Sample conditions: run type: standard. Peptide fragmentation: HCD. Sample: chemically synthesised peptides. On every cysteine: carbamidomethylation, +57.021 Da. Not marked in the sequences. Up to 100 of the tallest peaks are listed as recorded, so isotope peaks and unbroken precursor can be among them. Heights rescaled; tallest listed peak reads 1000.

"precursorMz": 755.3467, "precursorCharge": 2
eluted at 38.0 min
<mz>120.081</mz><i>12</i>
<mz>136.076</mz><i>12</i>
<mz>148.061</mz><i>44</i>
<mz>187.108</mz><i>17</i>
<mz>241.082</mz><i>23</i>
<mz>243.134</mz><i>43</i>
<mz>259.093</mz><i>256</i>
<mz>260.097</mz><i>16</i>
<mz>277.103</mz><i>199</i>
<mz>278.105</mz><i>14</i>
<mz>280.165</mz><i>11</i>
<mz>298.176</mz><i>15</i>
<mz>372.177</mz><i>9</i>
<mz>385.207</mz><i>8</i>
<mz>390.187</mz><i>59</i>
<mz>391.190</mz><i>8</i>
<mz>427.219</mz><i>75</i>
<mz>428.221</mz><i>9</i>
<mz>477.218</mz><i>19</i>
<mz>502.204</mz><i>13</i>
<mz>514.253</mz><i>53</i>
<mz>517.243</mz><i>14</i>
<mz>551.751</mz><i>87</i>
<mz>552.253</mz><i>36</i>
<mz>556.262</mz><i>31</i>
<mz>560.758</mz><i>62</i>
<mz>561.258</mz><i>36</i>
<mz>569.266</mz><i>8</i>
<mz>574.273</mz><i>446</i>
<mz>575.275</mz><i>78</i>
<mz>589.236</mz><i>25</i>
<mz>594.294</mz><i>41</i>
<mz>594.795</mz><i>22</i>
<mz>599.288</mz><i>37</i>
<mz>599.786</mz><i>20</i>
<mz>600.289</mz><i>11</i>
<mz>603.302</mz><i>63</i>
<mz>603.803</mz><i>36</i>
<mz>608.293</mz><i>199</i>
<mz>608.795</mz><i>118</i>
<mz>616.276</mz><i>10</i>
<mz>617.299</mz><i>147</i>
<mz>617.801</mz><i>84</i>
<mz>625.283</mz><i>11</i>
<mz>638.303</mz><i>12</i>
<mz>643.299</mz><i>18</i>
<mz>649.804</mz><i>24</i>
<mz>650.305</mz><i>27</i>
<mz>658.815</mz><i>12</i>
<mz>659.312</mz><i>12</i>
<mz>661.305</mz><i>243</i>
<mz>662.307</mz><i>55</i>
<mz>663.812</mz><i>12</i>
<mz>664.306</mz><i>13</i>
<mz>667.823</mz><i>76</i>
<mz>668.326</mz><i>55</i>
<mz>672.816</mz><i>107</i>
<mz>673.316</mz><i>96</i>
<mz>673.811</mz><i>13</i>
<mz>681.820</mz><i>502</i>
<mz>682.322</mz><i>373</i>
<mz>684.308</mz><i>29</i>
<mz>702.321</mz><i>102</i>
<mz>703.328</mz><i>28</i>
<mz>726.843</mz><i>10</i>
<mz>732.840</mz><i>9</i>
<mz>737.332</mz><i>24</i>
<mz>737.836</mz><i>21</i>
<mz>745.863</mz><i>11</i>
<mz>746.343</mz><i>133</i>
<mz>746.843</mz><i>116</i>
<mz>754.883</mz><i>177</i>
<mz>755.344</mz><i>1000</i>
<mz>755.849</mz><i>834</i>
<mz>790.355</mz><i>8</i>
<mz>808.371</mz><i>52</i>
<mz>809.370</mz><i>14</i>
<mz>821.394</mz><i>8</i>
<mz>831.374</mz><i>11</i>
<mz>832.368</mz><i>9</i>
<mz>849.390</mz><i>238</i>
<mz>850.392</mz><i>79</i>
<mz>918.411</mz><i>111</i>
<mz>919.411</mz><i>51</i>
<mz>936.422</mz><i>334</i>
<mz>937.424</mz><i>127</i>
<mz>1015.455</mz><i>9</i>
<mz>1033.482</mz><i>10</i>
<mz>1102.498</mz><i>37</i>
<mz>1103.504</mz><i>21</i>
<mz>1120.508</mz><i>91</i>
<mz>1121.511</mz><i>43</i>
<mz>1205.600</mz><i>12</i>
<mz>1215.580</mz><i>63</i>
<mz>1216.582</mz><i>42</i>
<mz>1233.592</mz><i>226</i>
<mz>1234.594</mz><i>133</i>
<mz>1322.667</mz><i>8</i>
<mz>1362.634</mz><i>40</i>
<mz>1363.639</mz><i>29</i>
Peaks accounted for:
- y1 +E, 148.06
- y2 +E, 277.10
- y3 +L, 390.19
- y4 +S, 477.22
- y5 +P, 574.27
- y6 +S, 661.31
- y7 +F, 808.37
- b4, 502.20
- b5 +S, 589.24
- b6 +I, 702.32
- b7 +F, 849.39
- b8 +S, 936.42
- b9 +P, 1033.48
- b9^2+, 517.24
- b10 +S, 1120.51
- b10^2+, 560.76
- b11 +L, 1233.59
- b11^2+, 617.30
- b12 +E, 1362.63
- b12^2+, 681.82
- y2-H2O, 259.09
- y3-H2O, 372.18
- y5-H2O, 556.26
- y6-H2O, 643.30
- b6-H2O, 684.31
- b7-H2O, 831.37
- b8-H2O, 918.41
- b9-H2O, 1015.46
- b10-H2O, 1102.50
- b10-H2O^2+, 551.75
- b11-H2O, 1215.58
- b11-H2O^2+, 608.29
- b12-H2O^2+, 672.82
- a7, 821.39
- a11, 1205.60
- precursor-H2O^2+, 746.34
- precursor^2+, 755.34
- int LE, 243.13
- int PSL-H2O, 280.17
- int PSL, 298.18
- int SPSL, 385.21
- int PSLE, 427.22
- immonium F, 120.08
- immonium Y, 136.08
- y2-H2O iso1, 260.10
- y2 iso1, 278.11
- y3 iso1, 391.19
- int PSLE iso1, 428.22
- b10-H2O^2+ iso1, 552.25
- b10^2+ iso1, 561.26
- y5 iso1, 575.28
- b11-H2O^2+ iso1, 608.80
- b11^2+ iso1, 617.80
- y6 iso1, 662.31
- b12-H2O^2+ iso1, 673.32
- b12^2+ iso1, 682.32
- b6 iso1, 703.33
- precursor-H2O^2+ iso1, 746.84
- precursor^2+ iso1, 755.85
- y7 iso1, 809.37
- b7 iso1, 850.39
- b8-H2O iso1, 919.41
- b8 iso1, 937.42
- b10-H2O iso1, 1103.50
- b10 iso1, 1121.51
- b11-H2O iso1, 1216.58
- b11 iso1, 1234.59
- b12 iso1, 1363.64
Peptide call: YSNHSIFSPSLEE (prob. 99%)
Elemental formula: C67H96N16O24
Monoisotopic mass: 1508.6783 Da
Precursor error: +0.3 ppm
Explained intensity: 90%
Bonds covered: 9 of 12
Precursor neutral mass: 1508.679 Da